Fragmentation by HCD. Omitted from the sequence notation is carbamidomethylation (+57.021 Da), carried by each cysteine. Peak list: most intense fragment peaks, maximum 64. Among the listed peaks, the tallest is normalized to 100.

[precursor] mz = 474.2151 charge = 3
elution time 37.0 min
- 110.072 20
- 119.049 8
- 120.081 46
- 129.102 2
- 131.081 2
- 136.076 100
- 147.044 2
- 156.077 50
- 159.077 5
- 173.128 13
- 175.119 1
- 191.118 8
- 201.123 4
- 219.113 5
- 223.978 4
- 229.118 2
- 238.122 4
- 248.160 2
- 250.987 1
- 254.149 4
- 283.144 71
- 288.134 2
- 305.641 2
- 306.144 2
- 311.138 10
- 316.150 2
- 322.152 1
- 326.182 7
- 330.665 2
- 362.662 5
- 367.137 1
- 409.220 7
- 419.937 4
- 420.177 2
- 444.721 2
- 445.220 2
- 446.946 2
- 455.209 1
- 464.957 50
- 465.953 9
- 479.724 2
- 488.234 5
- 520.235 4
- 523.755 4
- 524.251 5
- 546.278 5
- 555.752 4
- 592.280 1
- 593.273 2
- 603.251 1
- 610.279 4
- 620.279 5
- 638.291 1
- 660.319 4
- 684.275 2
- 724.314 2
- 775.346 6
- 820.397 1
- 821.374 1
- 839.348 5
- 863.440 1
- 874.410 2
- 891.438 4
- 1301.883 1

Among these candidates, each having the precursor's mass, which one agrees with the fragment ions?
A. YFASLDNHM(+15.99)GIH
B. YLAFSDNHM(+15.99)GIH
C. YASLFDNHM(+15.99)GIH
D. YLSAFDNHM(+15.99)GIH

A - YFASLDNHM(+15.99)GIH. Looking at matched b and y ions, we get 11 for A, 8 for B, 8 for C and 8 for D.

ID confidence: 99%
Peak labels: 110.072 -> imm. H; 120.081 -> imm. F; 131.081 -> internal-AS-CO; 136.076 -> imm. Y; 156.077 -> y1; 159.077 -> internal-AS; 173.128 -> internal-SL-CO; 191.118 -> internal-FA-CO; 201.123 -> internal-SL; 219.113 -> internal-FA; 229.118 -> internal-LD; 283.144 -> a2; 288.134 -> internal-FAS-H2O; 305.641 -> y5++; 306.144 -> internal-FAS; 311.138 -> b2; 316.150 -> internal-SLD; 326.182 -> y3; 330.665 -> y6-CH4SO++; 362.662 -> y6++; 367.137 -> internal-DNH; 409.220 -> y4-CH4SO; 420.177 -> y7++; 455.209 -> y4-H2O; 488.234 -> y9-CH4SO++; 520.235 -> y9++; 523.755 -> y10-CH4SO++; 546.278 -> y5-CH4SO; 555.752 -> y10++; 610.279 -> y5; 620.279 -> y11-H2O++; 660.319 -> y6-CH4SO; 724.314 -> y6; 775.346 -> y7-CH4SO; 839.348 -> y7